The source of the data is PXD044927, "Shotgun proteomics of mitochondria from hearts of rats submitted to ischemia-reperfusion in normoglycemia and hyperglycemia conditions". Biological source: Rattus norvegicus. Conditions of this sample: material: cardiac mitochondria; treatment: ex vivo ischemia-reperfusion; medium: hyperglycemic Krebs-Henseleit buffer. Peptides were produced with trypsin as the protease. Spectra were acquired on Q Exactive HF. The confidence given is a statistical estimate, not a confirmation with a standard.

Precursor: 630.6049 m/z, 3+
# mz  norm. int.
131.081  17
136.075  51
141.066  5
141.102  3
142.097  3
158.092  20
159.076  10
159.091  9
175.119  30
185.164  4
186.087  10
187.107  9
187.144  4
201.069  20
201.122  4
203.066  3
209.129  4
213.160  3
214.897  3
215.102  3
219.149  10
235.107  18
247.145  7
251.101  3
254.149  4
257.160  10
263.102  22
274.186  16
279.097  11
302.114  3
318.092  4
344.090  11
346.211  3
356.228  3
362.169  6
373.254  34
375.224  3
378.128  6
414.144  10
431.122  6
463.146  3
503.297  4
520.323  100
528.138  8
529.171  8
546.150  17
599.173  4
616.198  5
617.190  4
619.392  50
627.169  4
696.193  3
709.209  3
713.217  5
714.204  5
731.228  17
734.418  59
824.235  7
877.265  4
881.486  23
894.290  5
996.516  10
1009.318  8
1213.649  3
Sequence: NAC[Nethylmaleimide]DSDYDFDVFVVR, 0.99
PTMs: N-ethylmaleimide on C3; Molecular formula: C83H116N20O29S; Calculated mass: 1888.7938 Da; Precursor mass error: -0.5 ppm; Intensity explained: 83%; Source protein: NADH dehydrogenase [ubiquinone] flavoprotein 1, mitochondrial (Ndufv1, A0A8I6ALF5); Residues: 185-199; Protein's organism: Rattus norvegicus; Residues the ladder does not order: N1-A2
Labelled peaks: 136.08 = Y immonium, 158.09 = a2, 175.12 = y1, 186.09 = b2, 187.11 = DV-CO internal, 203.07 = DS internal, 215.10 = DV internal, 219.15 = VF-CO internal, 235.11 = DF-CO internal, 247.15 = VF internal, 251.10 = DY-CO internal, 257.16 = y2-NH3, 263.10 = DF internal, 274.19 = y2, 279.10 = DY internal, 318.09 = DSD internal, 344.09 = C[Nethylmaleimide]D internal, 346.21 = VFV internal, 356.23 = y3-NH3, 362.17 = FDV internal, 373.25 = y3, 378.13 = DFD internal, 414.14 = b3, 431.12 = C[Nethylmaleimide]DS internal, 503.30 = y4-NH3, 520.32 = y4, 529.17 = b4, 546.15 = C[Nethylmaleimide]DSD internal, 599.17 = b5-NH3, 616.20 = b5, 619.39 = y5, 713.22 = b6-H2O, 714.20 = b6-NH3, 731.23 = b6, 734.42 = y6, 877.27 = b7-NH3, 881.49 = y7, 894.29 = b7, 996.52 = y8, 1009.32 = b8